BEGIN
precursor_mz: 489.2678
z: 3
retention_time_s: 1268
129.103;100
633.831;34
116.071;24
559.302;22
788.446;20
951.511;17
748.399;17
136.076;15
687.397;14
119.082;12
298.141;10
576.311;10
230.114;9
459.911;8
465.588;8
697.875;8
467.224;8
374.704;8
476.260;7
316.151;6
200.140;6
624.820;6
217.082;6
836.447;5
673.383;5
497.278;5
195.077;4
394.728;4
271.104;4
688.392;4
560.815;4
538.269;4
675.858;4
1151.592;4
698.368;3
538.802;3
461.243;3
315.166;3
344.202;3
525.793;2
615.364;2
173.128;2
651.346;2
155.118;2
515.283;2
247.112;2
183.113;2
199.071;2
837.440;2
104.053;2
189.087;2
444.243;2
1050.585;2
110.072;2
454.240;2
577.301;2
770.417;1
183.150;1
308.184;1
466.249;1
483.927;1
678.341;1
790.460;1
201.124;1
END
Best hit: AKDTVYTKGRVMP (0.99)
Modifications: none
Molecular formula: C64H108N18O19S
Intensity explained: 54%
Protein: Beta-casein (CSN2, P05814)
Residues whose order the peaks leave open: G9-R10
Annotated peaks:
- y1, 116.071
- y2, 247.112
- y5, 559.302
- y6, 687.397
- y6²⁺, 344.202
- y7, 788.446
- y7²⁺, 394.728
- y8, 951.511
- y8²⁺, 476.260
- y9, 1050.585
- y9²⁺, 525.793
- y10²⁺, 576.311
- y11²⁺, 633.831
- y12²⁺, 697.875
- y12³⁺, 465.588
- b2, 200.140
- b3, 315.166
- b5, 515.283
- b6, 678.341
- b10²⁺, 560.815
- b12²⁺, 675.858
- y11-H2O²⁺, 624.820
- b2-NH3, 183.113
- b3-NH3, 298.141
- b5-H2O, 497.278
- internal TV-CO, 173.128
- internal DT-CO, 189.087
- internal DT-H2O, 199.071
- internal TV, 201.124
- internal DT, 217.082
- internal DTV, 316.151
- internal KDTV, 444.243
- imm(M), 104.053
- imm(Y), 136.076

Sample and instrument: Organism(s): Homo sapiens. The sample: material: breast milk. Dissociation method: HCD.